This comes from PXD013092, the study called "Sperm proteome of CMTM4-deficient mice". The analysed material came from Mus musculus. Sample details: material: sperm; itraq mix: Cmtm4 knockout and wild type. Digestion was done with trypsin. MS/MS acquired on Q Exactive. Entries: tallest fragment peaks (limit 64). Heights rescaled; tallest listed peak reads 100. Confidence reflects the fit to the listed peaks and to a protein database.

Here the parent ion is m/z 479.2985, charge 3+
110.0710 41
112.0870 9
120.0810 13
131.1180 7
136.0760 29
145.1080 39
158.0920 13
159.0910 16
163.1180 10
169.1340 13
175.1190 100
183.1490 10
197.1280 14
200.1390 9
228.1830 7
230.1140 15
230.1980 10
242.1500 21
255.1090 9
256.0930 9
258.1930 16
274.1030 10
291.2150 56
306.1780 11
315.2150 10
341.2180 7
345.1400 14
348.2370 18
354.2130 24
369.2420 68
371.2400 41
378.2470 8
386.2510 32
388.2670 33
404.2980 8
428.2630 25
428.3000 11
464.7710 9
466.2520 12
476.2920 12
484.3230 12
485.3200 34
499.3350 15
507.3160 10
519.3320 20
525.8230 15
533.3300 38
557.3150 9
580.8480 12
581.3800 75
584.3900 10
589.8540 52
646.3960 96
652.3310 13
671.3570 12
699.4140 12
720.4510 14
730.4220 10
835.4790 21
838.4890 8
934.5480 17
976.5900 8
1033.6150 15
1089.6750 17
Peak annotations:
112.0870  Imm-R-NH3
145.1080  whole tag
158.0920  y1-NH3
169.1340  PV-CO internal
175.1190  y1
197.1280  PV internal
230.1980  a1
258.1930  b1
354.2130  y3-NH3
369.2420  y6(2+)
371.2400  y3
386.2510  b2
428.2630  b6(2+)
476.2920  y8(2+)
484.3230  y4
485.3200  b3
525.8230  y9(2+)
533.3300  b8(2+)
580.8480  y10-H2O(2+)
581.3800  y5
584.3900  b4
589.8540  y10(2+)
699.4140  b5
720.4510  y6-NH3
835.4790  y7-NH3
838.4890  b6-NH3
934.5480  b7-H2O
1033.6150  y9-NH3
Best match: [iTRAQ4plex]-LQVVDRPLPVR - 0.99
Modified residues: an iTRAQ 4-plex tag on the N-terminus; Molecular formula: C62[13C]3H114N19[15N]O16; Theoretical neutral mass: 1434.8793 Da; Intensity explained: 55%; Bonds covered: 9 of 10; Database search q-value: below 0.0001; Taxon: Mus musculus; Neutral mass: 1434.874 Da